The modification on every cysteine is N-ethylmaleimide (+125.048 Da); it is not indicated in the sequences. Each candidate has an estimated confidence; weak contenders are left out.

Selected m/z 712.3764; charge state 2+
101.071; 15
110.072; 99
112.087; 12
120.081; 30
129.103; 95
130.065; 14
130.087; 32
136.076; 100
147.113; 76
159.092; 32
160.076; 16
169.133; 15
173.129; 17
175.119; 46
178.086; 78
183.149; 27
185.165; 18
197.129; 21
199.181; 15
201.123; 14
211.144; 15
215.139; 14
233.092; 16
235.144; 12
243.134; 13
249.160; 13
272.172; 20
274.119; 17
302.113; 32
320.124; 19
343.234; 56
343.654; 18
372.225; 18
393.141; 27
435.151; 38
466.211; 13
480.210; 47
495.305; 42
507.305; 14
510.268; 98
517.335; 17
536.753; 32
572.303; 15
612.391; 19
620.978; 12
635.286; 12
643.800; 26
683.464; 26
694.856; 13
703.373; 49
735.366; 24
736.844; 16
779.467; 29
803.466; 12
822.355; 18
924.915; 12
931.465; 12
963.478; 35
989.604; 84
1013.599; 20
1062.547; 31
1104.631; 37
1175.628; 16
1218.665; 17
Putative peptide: (ac)-YNDPIYVKLEK [80%]
Observed mass: 1422.738 Da
Ions assigned:
101.071; 15 = none
110.072; 99 = none
112.087; 12 = none
120.081; 30 = none
129.103; 95 = y_1-H2O
130.065; 14 = none
130.087; 32 = y_1-NH3
136.076; 100 = Y immonium
147.113; 76 = y_1
159.092; 32 = none
160.076; 16 = none
169.133; 15 = none
173.129; 17 = none
175.119; 46 = none
178.086; 78 = a_1
183.149; 27 = none
185.165; 18 = none
197.129; 21 = none
199.181; 15 = none
201.123; 14 = none
211.144; 15 = none
215.139; 14 = none
233.092; 16 = none
235.144; 12 = none
243.134; 13 = none
249.160; 13 = none
272.172; 20 = none
274.119; 17 = none
302.113; 32 = b_2-H2O
320.124; 19 = b_2
343.234; 56 = none
343.654; 18 = none
372.225; 18 = none
393.141; 27 = none
435.151; 38 = b_3
466.211; 13 = none
480.210; 47 = none
495.305; 42 = y_8(2+)
507.305; 14 = none
510.268; 98 = none
517.335; 17 = y_4
536.753; 32 = none
572.303; 15 = none
612.391; 19 = none
620.978; 12 = none
635.286; 12 = none
643.800; 26 = none
683.464; 26 = none
694.856; 13 = none
703.373; 49 = prec-H2O(2+)
735.366; 24 = none
736.844; 16 = none
779.467; 29 = y_6
803.466; 12 = none
822.355; 18 = none
924.915; 12 = none
931.465; 12 = none
963.478; 35 = none
989.604; 84 = y_8
1013.599; 20 = none
1062.547; 31 = none
1104.631; 37 = y_9
1175.628; 16 = none
1218.665; 17 = y_10

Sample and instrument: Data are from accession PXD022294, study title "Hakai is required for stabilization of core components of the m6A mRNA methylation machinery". The origin of the sample is Drosophila melanogaster. Digestion was done with trypsin. MS instrument: Q Exactive Plus | fragmentation: HCD.